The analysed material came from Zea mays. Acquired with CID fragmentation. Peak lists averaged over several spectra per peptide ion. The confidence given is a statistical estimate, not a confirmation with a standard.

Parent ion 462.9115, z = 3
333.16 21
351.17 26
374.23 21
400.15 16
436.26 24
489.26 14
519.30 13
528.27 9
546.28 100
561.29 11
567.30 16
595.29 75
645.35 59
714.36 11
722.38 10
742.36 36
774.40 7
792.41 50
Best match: HVNLMFVGDGIGK
Confidence: 99%
Modified residues: none | Explained intensity: 86% | Bonds covered: 6 of 12 | Residues whose order the peaks leave open: H1-N3, L4-M5, G10-K13
Ions assigned:
333.16,b3-H2O
351.17,b3
374.23,y4
489.26,y5
528.27,y6-H2O
546.28,y6
567.30,a5
595.29,b5
645.35,y7
714.36,a6
742.36,b6
774.40,y8-H2O
792.41,y8